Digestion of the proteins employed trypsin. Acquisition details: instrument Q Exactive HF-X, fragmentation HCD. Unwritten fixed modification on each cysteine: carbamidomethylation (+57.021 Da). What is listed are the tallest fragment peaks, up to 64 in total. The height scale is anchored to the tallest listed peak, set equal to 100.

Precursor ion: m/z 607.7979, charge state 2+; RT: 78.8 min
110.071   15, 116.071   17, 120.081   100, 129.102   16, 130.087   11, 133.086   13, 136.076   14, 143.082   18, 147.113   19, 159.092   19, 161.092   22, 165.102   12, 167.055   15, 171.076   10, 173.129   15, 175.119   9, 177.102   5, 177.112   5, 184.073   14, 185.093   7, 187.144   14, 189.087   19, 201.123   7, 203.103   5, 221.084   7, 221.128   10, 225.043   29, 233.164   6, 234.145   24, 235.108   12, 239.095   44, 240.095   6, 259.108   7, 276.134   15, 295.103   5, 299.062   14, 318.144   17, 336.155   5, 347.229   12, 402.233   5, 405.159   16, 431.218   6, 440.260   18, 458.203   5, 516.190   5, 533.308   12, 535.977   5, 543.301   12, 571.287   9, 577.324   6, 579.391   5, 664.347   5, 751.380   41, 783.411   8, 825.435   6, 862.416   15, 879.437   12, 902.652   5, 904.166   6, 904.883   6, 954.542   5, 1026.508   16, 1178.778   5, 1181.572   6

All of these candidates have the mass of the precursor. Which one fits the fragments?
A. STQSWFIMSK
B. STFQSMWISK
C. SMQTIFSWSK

It's B: STFQSMWISK. Ion matches (b and y): 4 for A, 10 for B and 2 for C.

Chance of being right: 99%
Peak labels:
120.081	Imm-F
751.380	y6
234.145	y2
161.092	a2
189.087	b2
159.092	Imm-W
147.113	y1
318.144	b3-H2O
129.102	y1-H2O
1026.508	y8
405.159	internal SMW
276.134	internal FQ
862.416	y7-NH3
173.129	internal IS-CO
879.437	y7
347.229	y3
533.308	y4
130.087	y1-NH3
171.076	b2-H2O
201.123	internal IS
431.218	y7-H2O(2+)
664.347	y5
336.155	b3